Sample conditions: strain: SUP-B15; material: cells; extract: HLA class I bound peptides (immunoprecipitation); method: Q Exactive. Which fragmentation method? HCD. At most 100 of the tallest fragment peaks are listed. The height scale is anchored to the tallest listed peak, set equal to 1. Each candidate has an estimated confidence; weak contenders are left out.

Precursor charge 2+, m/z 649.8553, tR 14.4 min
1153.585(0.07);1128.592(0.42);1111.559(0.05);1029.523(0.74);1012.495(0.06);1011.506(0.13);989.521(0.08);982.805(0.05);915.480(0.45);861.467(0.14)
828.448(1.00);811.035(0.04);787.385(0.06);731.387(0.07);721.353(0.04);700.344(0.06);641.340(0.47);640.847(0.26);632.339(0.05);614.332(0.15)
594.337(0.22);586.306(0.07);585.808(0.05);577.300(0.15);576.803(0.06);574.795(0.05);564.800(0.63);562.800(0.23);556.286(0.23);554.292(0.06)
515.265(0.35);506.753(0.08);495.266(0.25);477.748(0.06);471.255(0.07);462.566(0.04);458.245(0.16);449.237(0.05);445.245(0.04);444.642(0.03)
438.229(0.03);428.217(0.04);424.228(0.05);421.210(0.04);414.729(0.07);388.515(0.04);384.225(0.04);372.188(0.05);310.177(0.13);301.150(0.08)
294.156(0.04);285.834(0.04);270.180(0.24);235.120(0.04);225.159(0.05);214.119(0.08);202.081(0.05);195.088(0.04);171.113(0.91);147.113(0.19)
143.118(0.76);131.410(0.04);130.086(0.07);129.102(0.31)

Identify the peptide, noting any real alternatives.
{"AVVNSPHRQYK": "99%"}

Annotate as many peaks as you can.
828.45 -> y6 | 171.11 -> b2 | 143.12 -> a2 | 1029.52 -> y8 | 564.80 -> y9^2+ | 641.34 -> precursor-NH3^2+ | 915.48 -> y7 | 1128.59 -> y9 | 515.27 -> y8^2+ | 129.10 -> y1-H2O | 640.85 -> precursor-H2O^2+ | 495.27 -> b9^2+ | 270.18 -> b3 | 556.29 -> y9-NH3^2+ | 594.34 -> y4 | 147.11 -> y1 | 458.25 -> y7^2+ | 614.33 -> y10^2+ | 861.47 -> b8 | 1011.51 -> y8-H2O | 310.18 -> y2 | 214.12 -> int VN | 506.75 -> y8-NH3^2+ | 989.52 -> b9 | 301.15 -> int VNS | 130.09 -> y1-NH3 | 471.26 -> b5 | 414.73 -> y6^2+ | 731.39 -> y5 | 1012.50 -> y8-NH3 | 576.80 -> b10^2+ | 1111.56 -> y9-NH3 | 449.24 -> y7-H2O^2+ | 202.08 -> int NS | 384.23 -> b4 | 421.21 -> y3-NH3 | 235.12 -> int PH | 438.23 -> y3

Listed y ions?
y1, y2, y3, y4, y5, y6, y7, y8, y9 and y10.

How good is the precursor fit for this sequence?
The deviation from the calculated m/z of 649.8518 is +5.3 ppm.